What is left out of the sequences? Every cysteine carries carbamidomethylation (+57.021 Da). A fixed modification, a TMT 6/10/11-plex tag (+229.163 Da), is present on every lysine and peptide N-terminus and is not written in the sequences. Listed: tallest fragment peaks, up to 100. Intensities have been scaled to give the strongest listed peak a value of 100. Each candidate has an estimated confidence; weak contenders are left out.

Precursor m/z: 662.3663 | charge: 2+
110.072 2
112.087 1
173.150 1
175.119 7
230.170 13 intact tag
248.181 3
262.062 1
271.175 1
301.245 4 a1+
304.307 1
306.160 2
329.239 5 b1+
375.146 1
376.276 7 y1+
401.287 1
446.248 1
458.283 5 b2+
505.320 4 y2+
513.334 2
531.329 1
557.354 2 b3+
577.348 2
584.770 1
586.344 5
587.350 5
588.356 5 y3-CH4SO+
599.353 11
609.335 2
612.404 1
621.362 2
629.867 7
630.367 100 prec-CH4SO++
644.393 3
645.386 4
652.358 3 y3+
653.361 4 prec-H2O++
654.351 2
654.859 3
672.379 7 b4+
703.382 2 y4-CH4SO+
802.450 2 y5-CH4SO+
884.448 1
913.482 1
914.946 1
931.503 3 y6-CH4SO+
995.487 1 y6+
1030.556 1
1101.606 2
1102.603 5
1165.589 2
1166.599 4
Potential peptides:
- VEVDM[Oxidation]EK [confident]
Calculated mass: 1322.7157 Da
Mass error: +1.7 ppm
Intensity explained: 65%
Backbone bonds with an ion: 6 of 6
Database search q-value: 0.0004
Neutral mass: 1322.718 Da
Stretches of unproven order: none

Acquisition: The sample material stems from Rattus norvegicus. Experimental condition: material: adenohypophysis; multiplexed conditions: negative control and GnRH (gonadorelin) treated. The digestion used trypsin. Fragmentation: HCD; instrument: Q Exactive HF.